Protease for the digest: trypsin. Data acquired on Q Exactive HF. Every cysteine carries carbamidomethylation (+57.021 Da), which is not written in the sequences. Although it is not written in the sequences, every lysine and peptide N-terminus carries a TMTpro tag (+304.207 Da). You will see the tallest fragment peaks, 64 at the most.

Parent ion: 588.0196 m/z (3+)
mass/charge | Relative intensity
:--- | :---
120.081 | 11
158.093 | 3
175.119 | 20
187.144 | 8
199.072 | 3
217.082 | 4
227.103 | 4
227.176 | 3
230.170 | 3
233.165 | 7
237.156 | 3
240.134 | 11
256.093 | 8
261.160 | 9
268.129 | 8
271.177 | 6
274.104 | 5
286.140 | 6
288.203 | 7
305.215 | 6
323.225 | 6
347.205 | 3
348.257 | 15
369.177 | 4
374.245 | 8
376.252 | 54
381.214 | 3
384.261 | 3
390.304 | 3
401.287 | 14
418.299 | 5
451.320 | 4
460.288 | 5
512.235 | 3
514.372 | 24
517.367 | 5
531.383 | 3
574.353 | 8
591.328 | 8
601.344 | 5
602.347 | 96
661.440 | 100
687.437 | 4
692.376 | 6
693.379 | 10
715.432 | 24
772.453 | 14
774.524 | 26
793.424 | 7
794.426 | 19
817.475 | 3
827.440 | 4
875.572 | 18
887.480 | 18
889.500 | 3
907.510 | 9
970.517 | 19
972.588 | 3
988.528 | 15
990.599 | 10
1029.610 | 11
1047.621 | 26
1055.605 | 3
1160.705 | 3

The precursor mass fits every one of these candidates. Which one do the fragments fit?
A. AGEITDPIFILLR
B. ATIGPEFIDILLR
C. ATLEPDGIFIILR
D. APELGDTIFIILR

D: APELGDTIFIILR.

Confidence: 0.99
Fragment annotation:
661.440 y5
602.347 b3
376.252 b1
1047.621 y9
774.524 y6
514.372 y4
715.432 b4
175.119 y1
970.517 b7-H2O
887.480 b6
875.572 y7
988.528 b7
348.257 a1
772.453 b5
401.287 y3
120.081 immonium F
1029.610 y9-H2O
990.599 y8
261.160 internal IF
574.353 a3
374.245 internal IFI
256.093 internal GDT-H2O
233.165 internal IF-CO
288.203 y2
271.177 y2-NH3
305.215 intact tag
286.140 internal LGD
274.104 internal GDT
687.437 a4
217.082 internal DT
227.103 internal PE
384.261 y3-NH3
227.176 internal II
512.235 internal PELGD
199.072 internal DT-H2O
972.588 y8-H2O
1160.705 y10
158.093 y1-NH3